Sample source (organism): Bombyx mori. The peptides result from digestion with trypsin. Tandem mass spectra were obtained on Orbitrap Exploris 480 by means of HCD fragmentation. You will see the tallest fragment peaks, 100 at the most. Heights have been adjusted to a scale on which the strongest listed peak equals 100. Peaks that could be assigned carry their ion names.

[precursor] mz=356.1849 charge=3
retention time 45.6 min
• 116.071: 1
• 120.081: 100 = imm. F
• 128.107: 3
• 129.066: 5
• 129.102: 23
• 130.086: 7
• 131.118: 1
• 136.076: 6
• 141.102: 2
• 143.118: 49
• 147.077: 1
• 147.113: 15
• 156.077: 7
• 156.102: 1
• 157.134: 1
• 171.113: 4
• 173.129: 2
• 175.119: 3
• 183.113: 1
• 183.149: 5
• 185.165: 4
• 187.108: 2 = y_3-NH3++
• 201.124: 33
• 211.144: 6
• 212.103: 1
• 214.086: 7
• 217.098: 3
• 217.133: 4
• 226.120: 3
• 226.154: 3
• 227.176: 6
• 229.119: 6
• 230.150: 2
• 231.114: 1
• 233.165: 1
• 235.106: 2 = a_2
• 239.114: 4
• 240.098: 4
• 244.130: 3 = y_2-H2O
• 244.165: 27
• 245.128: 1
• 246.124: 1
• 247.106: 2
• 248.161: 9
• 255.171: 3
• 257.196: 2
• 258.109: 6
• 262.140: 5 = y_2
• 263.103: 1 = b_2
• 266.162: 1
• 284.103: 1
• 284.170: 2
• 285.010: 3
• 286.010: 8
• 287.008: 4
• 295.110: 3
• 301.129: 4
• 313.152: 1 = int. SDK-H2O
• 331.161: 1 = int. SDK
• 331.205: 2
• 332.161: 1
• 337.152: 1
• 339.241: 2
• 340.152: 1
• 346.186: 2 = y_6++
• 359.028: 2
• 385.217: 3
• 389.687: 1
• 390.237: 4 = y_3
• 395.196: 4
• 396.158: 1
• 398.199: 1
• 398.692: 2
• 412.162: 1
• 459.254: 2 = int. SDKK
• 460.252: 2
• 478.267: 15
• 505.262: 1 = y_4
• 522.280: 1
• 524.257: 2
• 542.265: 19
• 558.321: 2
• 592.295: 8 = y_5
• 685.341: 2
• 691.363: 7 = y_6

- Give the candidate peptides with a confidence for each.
  FDIVSDKKD [0.99]

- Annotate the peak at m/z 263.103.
  The ion at m/z 263.103 is b_2, corresponding to the first 2 residues (FD), charge 1+.

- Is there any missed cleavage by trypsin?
  2, namely after K7 and K8.

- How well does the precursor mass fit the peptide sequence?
  Expected m/z 356.1854; deviation -1.3 ppm.

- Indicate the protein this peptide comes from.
  Saccharopine dehydrogenase NADP binding domain-containing protein (A0A8R2LX90), residues 415 to 423 (shared; other genes: 1).